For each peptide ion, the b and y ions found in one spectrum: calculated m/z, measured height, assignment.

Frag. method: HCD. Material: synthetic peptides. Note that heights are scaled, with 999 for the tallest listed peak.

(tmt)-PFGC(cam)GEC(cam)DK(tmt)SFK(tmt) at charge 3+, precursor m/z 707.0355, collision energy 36
m/z 376.2757 intensiteit 470 (y1)
m/z 484.3207 intensiteit 999 (y4++)
m/z 523.3442 intensiteit 150 (y2)
m/z 531.3129 intensiteit 120 (b3)
m/z 541.8342 intensiteit 40 (y5++)
m/z 610.3762 intensiteit 260 (y3)
m/z 621.8495 intensiteit 190 (y6++)
m/z 686.3708 intensiteit 60 (y7++)
m/z 691.3435 intensiteit 140 (b4)
m/z 714.8815 intensiteit 130 (y8++)
m/z 748.3650 intensiteit 50 (b5)
m/z 755.3652 intensiteit 130 (b9++)
m/z 794.8969 intensiteit 100 (y9++)
m/z 798.8812 intensiteit 90 (b10++)
m/z 823.4075 intensiteit 330 (y10++)
m/z 877.4075 intensiteit 170 (b6)
m/z 896.9418 intensiteit 150 (y11++)
m/z 967.6341 intensiteit 140 (y4)
m/z 1152.4651 intensiteit 579 (b8)
m/z 1242.6917 intensiteit 40 (y6)
m/z 1428.7557 intensiteit 40 (y8)

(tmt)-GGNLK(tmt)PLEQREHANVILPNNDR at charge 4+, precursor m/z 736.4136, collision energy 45
m/z 175.1190 intensiteit 999 (y1)
m/z 287.1917 intensiteit 90 (b1)
m/z 290.1459 intensiteit 60 (y2)
m/z 308.1459 intensiteit 30 (y5++)
m/z 344.2131 intensiteit 60 (b2)
m/z 404.1888 intensiteit 60 (y3)
m/z 458.2561 intensiteit 220 (b3)
m/z 464.8026 intensiteit 460 (b5++)
m/z 513.3290 intensiteit 30 (b6++)
m/z 517.9839 intensiteit 40 (b10+++)
m/z 518.2318 intensiteit 80 (y4)
m/z 560.9981 intensiteit 50 (b11+++)
m/z 569.8711 intensiteit 90 (b7++)
m/z 571.3401 intensiteit 170 (b4)
m/z 606.6844 intensiteit 90 (b12+++)
m/z 615.2845 intensiteit 569 (y5)
m/z 630.3635 intensiteit 70 (b13+++)
m/z 634.3923 intensiteit 220 (b8++)
m/z 668.3777 intensiteit 370 (b14+++)
m/z 698.4216 intensiteit 80 (b9++)
m/z 701.4006 intensiteit 100 (b15+++)
m/z 728.3686 intensiteit 280 (y6)
m/z 838.4348 intensiteit 70 (y14++)
m/z 841.4526 intensiteit 260 (y7)
m/z 909.5229 intensiteit 60 (b12++)
m/z 923.5118 intensiteit 110 (b21+++)
m/z 928.5980 intensiteit 70 (b5)
m/z 940.5211 intensiteit 90 (y8)
m/z 1002.0630 intensiteit 100 (b14++)
m/z 1008.0245 intensiteit 100 (y17++)
m/z 1054.5640 intensiteit 190 (y9)
m/z 1125.6011 intensiteit 150 (y10)
m/z 1262.6600 intensiteit 110 (y11)
m/z 1391.7026 intensiteit 40 (y12)

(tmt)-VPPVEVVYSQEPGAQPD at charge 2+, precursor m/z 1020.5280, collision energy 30
m/z 134.0448 intensiteit 90 (y1)
m/z 231.0975 intensiteit 999 (y2)
m/z 329.2386 intensiteit 410 (b1)
m/z 359.1561 intensiteit 90 (y3)
m/z 584.2675 intensiteit 839 (y6)
m/z 622.4125 intensiteit 70 (b4)
m/z 751.4551 intensiteit 270 (b5)
m/z 850.5236 intensiteit 350 (b6)
m/z 949.5920 intensiteit 609 (b7)
m/z 1112.6553 intensiteit 350 (b8)
m/z 1199.6874 intensiteit 150 (b9)
m/z 1327.7460 intensiteit 200 (b10)
m/z 1456.7885 intensiteit 739 (b11)
m/z 1681.8999 intensiteit 50 (b14)
m/z 1809.9584 intensiteit 60 (b15)

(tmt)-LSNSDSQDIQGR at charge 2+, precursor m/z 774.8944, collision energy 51
m/z 175.1190 intensiteit 999 (y1)
m/z 232.1404 intensiteit 340 (y2)
m/z 343.2543 intensiteit 719 (b1)
m/z 360.1990 intensiteit 270 (y3)
m/z 430.2863 intensiteit 430 (b2)
m/z 473.2831 intensiteit 909 (y4)
m/z 544.3292 intensiteit 400 (b3)
m/z 588.3100 intensiteit 80 (y5)
m/z 631.3613 intensiteit 210 (b4)
m/z 716.3686 intensiteit 50 (y6)
m/z 746.3882 intensiteit 699 (b5)
m/z 803.4006 intensiteit 230 (y7)
m/z 833.4202 intensiteit 70 (b6)
m/z 961.4788 intensiteit 40 (b7)
m/z 1076.5057 intensiteit 110 (b8)

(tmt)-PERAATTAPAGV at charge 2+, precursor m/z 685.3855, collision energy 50
m/z 118.0863 intensiteit 513 (y1)
m/z 175.1077 intensiteit 621 (y2)
m/z 246.1448 intensiteit 351 (y3)
m/z 343.1976 intensiteit 540 (y4)
m/z 456.2656 intensiteit 999 (b2)
m/z 478.7718 intensiteit 500 (b7++)
m/z 514.2903 intensiteit 175 (b8++)
m/z 562.8167 intensiteit 81 (b9++)
m/z 612.3667 intensiteit 310 (b3)
m/z 683.4038 intensiteit 135 (b4)
m/z 855.4886 intensiteit 175 (b6)
m/z 956.5363 intensiteit 378 (b7)
m/z 1027.5734 intensiteit 149 (b8)

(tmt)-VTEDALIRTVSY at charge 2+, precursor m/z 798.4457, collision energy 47
m/z 182.0812 intensiteit 80 (y1)
m/z 269.1132 intensiteit 90 (y2)
m/z 329.2386 intensiteit 270 (b1)
m/z 430.2863 intensiteit 110 (b2)
m/z 559.3289 intensiteit 110 (b3)
m/z 625.3304 intensiteit 50 (y5)
m/z 674.3558 intensiteit 999 (b4)
m/z 738.4145 intensiteit 20 (y6)
m/z 745.3929 intensiteit 669 (b5)
m/z 851.4985 intensiteit 20 (y7)
m/z 858.4770 intensiteit 290 (b6)
m/z 922.5356 intensiteit 180 (y8)
m/z 971.5611 intensiteit 50 (b7)
m/z 1037.5626 intensiteit 30 (y9)
m/z 1267.6528 intensiteit 20 (y11)

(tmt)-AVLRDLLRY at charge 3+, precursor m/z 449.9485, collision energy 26
m/z 182.0812 intensiteit 250 (y1)
m/z 301.2073 intensiteit 190 (b1)
m/z 335.2341 intensiteit 490 (b4++)
m/z 338.1823 intensiteit 160 (y2)
m/z 392.7476 intensiteit 999 (b5++)
m/z 400.2757 intensiteit 889 (b2)
m/z 449.2896 intensiteit 689 (b6++)
m/z 451.2664 intensiteit 569 (y3)
m/z 505.8316 intensiteit 739 (b7++)
m/z 513.3598 intensiteit 440 (b3)
m/z 564.3504 intensiteit 849 (y4)
m/z 679.3774 intensiteit 869 (y5)

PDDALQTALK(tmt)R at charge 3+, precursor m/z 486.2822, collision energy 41
m/z 175.1190 intensiteit 999 (y1)
m/z 213.0870 intensiteit 230 (b2)
m/z 323.2341 intensiteit 20 (y3++)
m/z 328.1139 intensiteit 310 (b3)
m/z 358.7527 intensiteit 70 (y4++)
m/z 399.1510 intensiteit 80 (b4)
m/z 409.2765 intensiteit 110 (y5++)
m/z 473.3058 intensiteit 170 (y6++)
m/z 529.8478 intensiteit 210 (y7++)
m/z 565.3664 intensiteit 470 (y8++)
m/z 622.8798 intensiteit 390 (y9++)
m/z 680.3933 intensiteit 420 (y10++)
m/z 716.4980 intensiteit 60 (y4)
m/z 817.5457 intensiteit 180 (y5)
m/z 945.6043 intensiteit 160 (y6)

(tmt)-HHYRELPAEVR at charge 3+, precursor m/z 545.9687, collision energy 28
m/z 175.1190 intensiteit 437 (y1)
m/z 252.6477 intensiteit 31 (b2++)
m/z 274.1874 intensiteit 656 (y2)
m/z 367.2291 intensiteit 62 (b1)
m/z 412.2299 intensiteit 62 (b4++)
m/z 476.7512 intensiteit 94 (b5++)
m/z 504.2880 intensiteit 62 (b2)
m/z 533.2932 intensiteit 125 (b6++)
m/z 571.3198 intensiteit 125 (y5)
m/z 581.8196 intensiteit 31 (b7++)
m/z 617.3381 intensiteit 125 (b8++)
m/z 635.3386 intensiteit 62 (y10++)
m/z 681.8594 intensiteit 999 (b9++)
m/z 684.4039 intensiteit 62 (y6)
m/z 731.3936 intensiteit 125 (b10++)
m/z 813.4465 intensiteit 62 (y7)
m/z 952.4951 intensiteit 31 (b5)

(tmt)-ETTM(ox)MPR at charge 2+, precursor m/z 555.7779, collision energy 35
m/z 175.1190 intensiteit 999 (y1)
m/z 272.1717 intensiteit 453 (y2)
m/z 359.2128 intensiteit 500 (b1)
m/z 403.2122 intensiteit 187 (y3)
m/z 561.3082 intensiteit 484 (b3)
m/z 651.2953 intensiteit 47 (y5)
m/z 708.3436 intensiteit 515 (b4)
m/z 752.3430 intensiteit 109 (y6)
m/z 839.3840 intensiteit 312 (b5)
m/z 936.4368 intensiteit 62 (b6)

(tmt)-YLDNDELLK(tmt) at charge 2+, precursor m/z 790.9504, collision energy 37
m/z 366.2469 intensiteit 70 (y4++)
m/z 376.2757 intensiteit 999 (y1)
m/z 393.2336 intensiteit 939 (b1)
m/z 489.3598 intensiteit 500 (y2)
m/z 506.3176 intensiteit 310 (b2)
m/z 602.4438 intensiteit 320 (y3)
m/z 621.3445 intensiteit 909 (b3)
m/z 731.4865 intensiteit 430 (y4)
m/z 735.3875 intensiteit 160 (b4)
m/z 846.5134 intensiteit 110 (y5)
m/z 850.4144 intensiteit 719 (b5)
m/z 960.5563 intensiteit 320 (y6)
m/z 979.4570 intensiteit 589 (b6)
m/z 1075.5833 intensiteit 200 (y7)
m/z 1092.5410 intensiteit 360 (b7)
m/z 1188.6674 intensiteit 180 (y8)
m/z 1205.6251 intensiteit 160 (b8)